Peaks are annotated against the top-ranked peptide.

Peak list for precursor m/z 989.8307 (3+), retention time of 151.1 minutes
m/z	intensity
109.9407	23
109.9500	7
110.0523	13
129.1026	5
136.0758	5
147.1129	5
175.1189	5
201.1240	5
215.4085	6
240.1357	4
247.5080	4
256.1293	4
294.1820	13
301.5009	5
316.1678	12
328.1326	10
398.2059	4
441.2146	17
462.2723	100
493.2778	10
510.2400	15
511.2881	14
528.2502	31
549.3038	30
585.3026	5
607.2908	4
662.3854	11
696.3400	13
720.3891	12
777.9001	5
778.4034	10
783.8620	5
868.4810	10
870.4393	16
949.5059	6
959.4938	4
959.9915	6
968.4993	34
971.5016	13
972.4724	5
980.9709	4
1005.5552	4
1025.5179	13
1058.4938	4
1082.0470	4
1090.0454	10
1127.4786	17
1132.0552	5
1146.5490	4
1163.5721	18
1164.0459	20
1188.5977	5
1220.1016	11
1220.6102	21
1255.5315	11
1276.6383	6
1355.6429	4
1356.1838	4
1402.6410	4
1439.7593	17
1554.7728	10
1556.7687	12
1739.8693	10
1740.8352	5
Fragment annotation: y1 +K = 147.1129 | y5 = 585.3026 | y8 +GLL = 868.4810 | y9 +H = 1005.5552 | y13 = 1439.7593 | y13(2+) = 720.3891 | y14 +N[Deamidated] = 1554.7728 | y14(2+) = 777.9001 | y16 +GQ = 1739.8693 | y16(2+) = 870.4393 | y18(2+) +PV = 968.4993 | y19(2+) +N = 1025.5179 | y20(2+) +E = 1090.0454 | y21(2+) +M[Oxidation] = 1163.5721 | y22(2+) +L = 1220.1016 | y23(2+) +L = 1276.6383 | y1-18 = 129.1026 | y2-17 = 201.1240 | y18-18(2+) = 959.4938 | y18-17(2+) = 959.9915 | b3-18 = 240.1357 | b5-18 = 398.2059 | b6-18 = 511.2881 | int. LLHE = 493.2778 | immonium Y = 136.0758 | y22(2+) isotope = 1220.6102
Best match: GTVGTLLM[Oxidation]ENPVGQN[Deamidated]GLTYHGLLHETAK (probable, 90%)
PTMs: oxidation on M8 and deamidation on N15; Elemental formula: C129H207N35O43S; Calculated monoisotopic mass: 2966.4808 Da; Precursor mass error: -3.5 ppm; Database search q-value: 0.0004; Observed mass: 2966.470 Da

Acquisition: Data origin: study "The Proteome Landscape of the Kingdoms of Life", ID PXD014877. The sample: organism: Gallus gallus; fraction: high-pH fraction 7. Proteins were cut into peptides with trypsin. The instrument in this experiment was Q Exactive; ions were fragmented by HCD.